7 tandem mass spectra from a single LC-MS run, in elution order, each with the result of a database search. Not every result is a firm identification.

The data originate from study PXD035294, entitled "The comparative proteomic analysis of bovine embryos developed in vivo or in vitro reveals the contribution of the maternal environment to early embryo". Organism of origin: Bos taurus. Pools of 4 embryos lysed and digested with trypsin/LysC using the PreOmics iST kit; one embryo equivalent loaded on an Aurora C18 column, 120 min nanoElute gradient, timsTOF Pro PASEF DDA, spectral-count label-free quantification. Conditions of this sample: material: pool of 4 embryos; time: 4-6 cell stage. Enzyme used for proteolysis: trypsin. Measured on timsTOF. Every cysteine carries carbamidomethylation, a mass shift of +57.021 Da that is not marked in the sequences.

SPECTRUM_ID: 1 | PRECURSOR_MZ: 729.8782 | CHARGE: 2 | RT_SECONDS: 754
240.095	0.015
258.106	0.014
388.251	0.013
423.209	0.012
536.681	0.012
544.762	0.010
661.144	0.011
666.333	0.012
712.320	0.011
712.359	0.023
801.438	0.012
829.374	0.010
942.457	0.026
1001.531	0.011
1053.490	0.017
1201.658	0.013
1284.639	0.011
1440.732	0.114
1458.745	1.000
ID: EQLSAERQEQIK
How sure: very likely, 90%
Molecular formula: C60H103N19O23
Measured neutral mass: 1457.742 Da
Ion assignments: 388.251 -> y3, 1001.531 -> y8, 1201.658 -> y10, 258.106 -> b2, 942.457 -> b8, 240.095 -> b2-18, 1053.490 -> b9-18, 1458.745 -> prec

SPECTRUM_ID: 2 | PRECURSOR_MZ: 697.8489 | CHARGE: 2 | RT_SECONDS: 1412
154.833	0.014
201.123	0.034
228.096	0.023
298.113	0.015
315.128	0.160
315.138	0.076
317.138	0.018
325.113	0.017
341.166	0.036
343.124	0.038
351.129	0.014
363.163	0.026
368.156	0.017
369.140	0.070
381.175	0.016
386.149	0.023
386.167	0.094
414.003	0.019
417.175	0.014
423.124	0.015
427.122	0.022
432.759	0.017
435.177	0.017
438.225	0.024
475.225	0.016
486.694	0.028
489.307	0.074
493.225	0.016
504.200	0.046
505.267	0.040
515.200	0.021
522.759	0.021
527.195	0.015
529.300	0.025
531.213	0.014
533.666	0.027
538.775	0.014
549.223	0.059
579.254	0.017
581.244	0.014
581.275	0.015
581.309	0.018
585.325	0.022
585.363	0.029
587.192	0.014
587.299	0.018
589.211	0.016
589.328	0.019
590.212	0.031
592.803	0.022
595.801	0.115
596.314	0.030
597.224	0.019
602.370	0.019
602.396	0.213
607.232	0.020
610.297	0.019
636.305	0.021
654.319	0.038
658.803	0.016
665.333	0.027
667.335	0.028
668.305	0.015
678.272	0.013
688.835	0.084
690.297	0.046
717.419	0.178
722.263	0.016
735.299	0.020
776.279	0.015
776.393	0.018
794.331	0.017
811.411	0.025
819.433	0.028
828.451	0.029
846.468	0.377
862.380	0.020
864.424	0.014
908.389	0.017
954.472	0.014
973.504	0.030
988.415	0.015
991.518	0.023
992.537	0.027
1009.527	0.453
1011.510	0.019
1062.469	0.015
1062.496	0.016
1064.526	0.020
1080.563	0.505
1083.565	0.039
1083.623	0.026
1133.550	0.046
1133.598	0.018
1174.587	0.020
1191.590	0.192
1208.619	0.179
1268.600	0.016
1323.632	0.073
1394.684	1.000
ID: ADQAYEDIRVSK
How sure: near certain, 99%
Molecular formula: C59H95N17O22
Measured neutral mass: 1393.683 Da
Ion assignments: 489.307 -> y4, 602.396 -> y5, 717.419 -> y6, 846.468 -> y7, 1009.527 -> y8, 505.267 -> y8^2+, 1080.563 -> y9, 1208.619 -> y10, 1323.632 -> y11, 315.128 -> b3, 386.167 -> b4, 549.223 -> b5, 678.272 -> b6, 1062.496 -> b9, 581.275 -> b10^2+, 585.363 -> y5-17, 828.451 -> y7-18, 991.518 -> y8-18, 1191.590 -> y10-17, 595.801 -> y10-18^2+, 596.314 -> y10-17^2+, 368.156 -> b4-18, 369.140 -> b4-17, 531.213 -> b5-18, 776.279 -> b7-17, 688.835 -> prec-18^2+, 1394.684 -> prec, 363.163 -> internal QAY

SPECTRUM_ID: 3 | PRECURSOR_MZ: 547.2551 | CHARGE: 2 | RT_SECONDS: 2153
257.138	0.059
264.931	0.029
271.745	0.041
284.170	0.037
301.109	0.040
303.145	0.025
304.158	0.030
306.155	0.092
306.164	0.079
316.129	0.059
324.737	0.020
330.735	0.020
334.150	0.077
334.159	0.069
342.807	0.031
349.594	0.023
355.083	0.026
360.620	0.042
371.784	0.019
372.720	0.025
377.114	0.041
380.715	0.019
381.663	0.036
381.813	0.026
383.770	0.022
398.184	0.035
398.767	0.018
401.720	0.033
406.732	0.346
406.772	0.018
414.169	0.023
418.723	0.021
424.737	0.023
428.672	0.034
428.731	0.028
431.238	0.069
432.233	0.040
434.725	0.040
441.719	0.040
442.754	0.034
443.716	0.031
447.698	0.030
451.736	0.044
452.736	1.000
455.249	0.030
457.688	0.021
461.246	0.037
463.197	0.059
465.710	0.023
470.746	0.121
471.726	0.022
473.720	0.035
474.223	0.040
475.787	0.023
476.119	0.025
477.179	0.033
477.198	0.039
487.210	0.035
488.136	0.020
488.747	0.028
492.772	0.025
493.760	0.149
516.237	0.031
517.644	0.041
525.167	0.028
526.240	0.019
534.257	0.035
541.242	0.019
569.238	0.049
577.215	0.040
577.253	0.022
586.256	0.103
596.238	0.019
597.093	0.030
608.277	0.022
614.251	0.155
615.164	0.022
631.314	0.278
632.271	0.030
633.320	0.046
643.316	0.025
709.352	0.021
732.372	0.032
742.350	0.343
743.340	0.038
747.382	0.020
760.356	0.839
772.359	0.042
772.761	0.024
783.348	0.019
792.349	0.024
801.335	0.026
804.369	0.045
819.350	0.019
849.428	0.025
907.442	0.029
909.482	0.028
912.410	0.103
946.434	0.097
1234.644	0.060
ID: FWEAEFHK
How sure: near certain, 99%
Molecular formula: C54H68N12O13
Measured neutral mass: 1092.496 Da
Ion assignments: 284.170 -> y2, 431.238 -> y3, 631.314 -> y5, 760.356 -> y6, 946.434 -> y7, 473.720 -> y7^2+, 334.150 -> b2, 463.197 -> b3, 742.350 -> y6-18, 743.340 -> y6-17, 306.155 -> a2, 477.198 -> internal EAEF, 474.223 -> y7^2+ iso1

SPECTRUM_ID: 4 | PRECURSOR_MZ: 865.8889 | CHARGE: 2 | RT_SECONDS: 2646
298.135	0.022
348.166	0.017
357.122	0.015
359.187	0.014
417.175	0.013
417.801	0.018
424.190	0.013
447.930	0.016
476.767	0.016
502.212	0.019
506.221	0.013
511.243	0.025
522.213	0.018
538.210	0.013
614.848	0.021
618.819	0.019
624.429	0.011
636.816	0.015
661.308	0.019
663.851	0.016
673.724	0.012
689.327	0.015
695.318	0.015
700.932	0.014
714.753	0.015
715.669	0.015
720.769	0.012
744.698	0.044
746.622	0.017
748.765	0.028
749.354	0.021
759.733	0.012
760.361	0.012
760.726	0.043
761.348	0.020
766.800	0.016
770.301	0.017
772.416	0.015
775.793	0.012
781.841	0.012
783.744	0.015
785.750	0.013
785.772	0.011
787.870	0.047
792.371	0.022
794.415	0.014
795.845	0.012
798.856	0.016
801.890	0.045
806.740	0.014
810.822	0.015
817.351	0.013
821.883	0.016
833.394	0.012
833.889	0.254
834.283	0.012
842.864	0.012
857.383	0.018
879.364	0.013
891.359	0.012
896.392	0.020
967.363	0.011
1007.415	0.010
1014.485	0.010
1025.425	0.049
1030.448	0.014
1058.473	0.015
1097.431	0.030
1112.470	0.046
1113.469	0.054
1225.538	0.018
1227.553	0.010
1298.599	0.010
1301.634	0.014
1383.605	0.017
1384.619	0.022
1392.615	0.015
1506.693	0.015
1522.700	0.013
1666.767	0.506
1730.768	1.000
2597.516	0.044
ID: M[Oxidation]SLSALSEM[Oxidation]ARDEMK
How sure: likely, 80%
Next best: M[Oxidation]SLSALSEMARDEM[Oxidation]K [long shot, 10%]
Too few site-determining ions to place the modification firmly.
Measured neutral mass: 1729.763 Da
Ion assignments (first sequence): 522.213 -> y4, 749.354 -> y6, 896.392 -> y7, 1025.425 -> y8, 1112.470 -> y9, 1225.538 -> y10, 1383.605 -> y12, 792.371 -> y14^2+, 506.221 -> b5, 879.364 -> y7-17, 1007.415 -> y8-18, 760.361 -> y14-64^2+, 417.175 -> b4-18, 817.351 -> b8-18, 857.383 -> prec-17^2+, 1113.469 -> y9 iso1, 1384.619 -> y12 iso1

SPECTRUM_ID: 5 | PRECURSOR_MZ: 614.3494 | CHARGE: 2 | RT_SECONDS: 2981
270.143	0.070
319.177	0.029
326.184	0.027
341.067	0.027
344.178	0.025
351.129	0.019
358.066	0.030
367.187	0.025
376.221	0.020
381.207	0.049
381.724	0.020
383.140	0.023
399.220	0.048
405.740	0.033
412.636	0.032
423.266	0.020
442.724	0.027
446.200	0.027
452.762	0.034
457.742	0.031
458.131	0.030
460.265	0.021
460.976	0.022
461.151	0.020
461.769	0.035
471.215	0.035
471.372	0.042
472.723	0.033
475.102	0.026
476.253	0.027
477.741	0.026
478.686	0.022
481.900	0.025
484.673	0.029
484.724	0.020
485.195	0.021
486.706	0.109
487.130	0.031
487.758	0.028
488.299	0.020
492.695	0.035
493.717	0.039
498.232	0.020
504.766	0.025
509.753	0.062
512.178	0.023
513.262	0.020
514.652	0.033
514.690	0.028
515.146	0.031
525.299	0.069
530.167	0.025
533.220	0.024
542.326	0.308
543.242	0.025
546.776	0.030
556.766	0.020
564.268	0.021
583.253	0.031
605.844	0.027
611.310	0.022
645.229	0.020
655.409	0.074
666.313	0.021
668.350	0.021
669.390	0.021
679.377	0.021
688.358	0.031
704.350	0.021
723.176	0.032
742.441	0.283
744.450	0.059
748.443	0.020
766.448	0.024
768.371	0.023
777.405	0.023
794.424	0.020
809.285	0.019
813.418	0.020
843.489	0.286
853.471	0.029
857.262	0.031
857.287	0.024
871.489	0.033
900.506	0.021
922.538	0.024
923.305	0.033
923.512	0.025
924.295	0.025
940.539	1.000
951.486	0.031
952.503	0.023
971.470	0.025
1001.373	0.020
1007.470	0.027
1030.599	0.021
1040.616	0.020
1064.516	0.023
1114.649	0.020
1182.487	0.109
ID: STVPTSLPNLAK
How sure: very likely, 90%
Molecular formula: C54H94N14O18
Measured neutral mass: 1226.684 Da
Ion assignments: 542.326 -> y5, 655.409 -> y6, 742.441 -> y7, 843.489 -> y8, 940.539 -> y9, 525.299 -> y5-17, 923.512 -> y9-17, 461.769 -> y9-18^2+, 270.143 -> b3-18, 668.350 -> b7-18, 399.220 -> internal TVPT

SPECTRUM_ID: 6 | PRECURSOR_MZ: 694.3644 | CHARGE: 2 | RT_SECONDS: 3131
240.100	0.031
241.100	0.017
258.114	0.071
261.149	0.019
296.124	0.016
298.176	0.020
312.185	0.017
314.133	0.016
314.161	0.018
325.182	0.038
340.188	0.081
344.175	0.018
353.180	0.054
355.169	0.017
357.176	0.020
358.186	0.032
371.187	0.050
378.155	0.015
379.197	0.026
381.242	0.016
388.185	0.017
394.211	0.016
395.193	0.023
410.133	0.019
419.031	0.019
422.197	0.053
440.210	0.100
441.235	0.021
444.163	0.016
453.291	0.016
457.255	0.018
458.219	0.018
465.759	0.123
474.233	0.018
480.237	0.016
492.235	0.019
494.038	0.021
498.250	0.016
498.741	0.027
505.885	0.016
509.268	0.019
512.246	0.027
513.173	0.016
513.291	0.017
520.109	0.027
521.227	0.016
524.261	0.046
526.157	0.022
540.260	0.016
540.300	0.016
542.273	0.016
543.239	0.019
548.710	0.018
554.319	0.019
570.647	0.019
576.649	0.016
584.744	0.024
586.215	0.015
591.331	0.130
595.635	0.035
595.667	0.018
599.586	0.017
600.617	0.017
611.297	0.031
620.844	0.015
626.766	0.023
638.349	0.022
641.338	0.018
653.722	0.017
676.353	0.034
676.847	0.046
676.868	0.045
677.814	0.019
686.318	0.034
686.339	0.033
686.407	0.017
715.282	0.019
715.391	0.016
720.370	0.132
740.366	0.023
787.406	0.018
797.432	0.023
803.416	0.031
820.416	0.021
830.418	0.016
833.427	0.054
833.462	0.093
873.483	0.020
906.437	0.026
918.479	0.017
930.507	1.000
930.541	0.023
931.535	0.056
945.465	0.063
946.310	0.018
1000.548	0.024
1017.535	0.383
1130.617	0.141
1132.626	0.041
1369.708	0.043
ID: EQLSPLETTLEK
How sure: near certain, 99%
Molecular formula: C60H102N14O23
Measured neutral mass: 1386.714 Da
Ion assignments: 591.331 -> y5, 720.370 -> y6, 833.462 -> y7, 930.507 -> y8, 465.759 -> y8^2+, 1017.535 -> y9, 509.268 -> y9^2+, 1130.617 -> y10, 371.187 -> b3, 458.219 -> b4, 620.844 -> y11-18^2+, 240.100 -> b2-18, 353.180 -> b3-18, 440.210 -> b4-18, 542.273 -> internal PLETT

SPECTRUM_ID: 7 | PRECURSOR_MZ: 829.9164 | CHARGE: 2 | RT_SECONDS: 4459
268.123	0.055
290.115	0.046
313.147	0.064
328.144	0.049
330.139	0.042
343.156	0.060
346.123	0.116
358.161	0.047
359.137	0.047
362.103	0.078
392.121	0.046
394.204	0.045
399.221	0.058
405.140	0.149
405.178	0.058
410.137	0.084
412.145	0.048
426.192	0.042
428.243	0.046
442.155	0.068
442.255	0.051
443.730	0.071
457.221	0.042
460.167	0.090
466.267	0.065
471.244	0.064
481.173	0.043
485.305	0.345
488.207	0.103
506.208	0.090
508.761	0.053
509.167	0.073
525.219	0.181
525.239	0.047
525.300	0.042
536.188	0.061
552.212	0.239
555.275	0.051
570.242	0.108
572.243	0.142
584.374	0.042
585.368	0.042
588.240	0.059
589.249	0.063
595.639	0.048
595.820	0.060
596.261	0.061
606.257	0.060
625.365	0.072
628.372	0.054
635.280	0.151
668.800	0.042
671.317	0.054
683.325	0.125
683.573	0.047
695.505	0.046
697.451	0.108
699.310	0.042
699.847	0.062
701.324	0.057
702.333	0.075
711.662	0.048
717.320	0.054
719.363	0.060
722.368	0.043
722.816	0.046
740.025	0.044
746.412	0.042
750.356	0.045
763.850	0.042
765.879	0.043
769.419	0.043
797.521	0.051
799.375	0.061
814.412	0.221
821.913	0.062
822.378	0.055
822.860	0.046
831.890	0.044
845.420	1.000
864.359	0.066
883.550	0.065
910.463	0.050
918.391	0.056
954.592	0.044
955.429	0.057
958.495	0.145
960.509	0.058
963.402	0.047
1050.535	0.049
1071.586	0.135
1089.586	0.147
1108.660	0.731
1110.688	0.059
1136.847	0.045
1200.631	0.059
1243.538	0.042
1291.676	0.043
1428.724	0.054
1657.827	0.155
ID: ETDLELLPLTEEEK
How sure: near certain, 99%
Molecular formula: C72H119N15O29
Measured neutral mass: 1657.818 Da
Ion assignments: 635.280 -> y5, 845.420 -> y7, 958.495 -> y8, 1071.586 -> y9, 1200.631 -> y10, 1428.724 -> y12, 346.123 -> b3, 588.240 -> b5, 701.324 -> b6, 814.412 -> b7, 471.244 -> y8-17^2+, 570.242 -> b5-18, 683.325 -> b6-18, 699.310 -> internal PLTEEE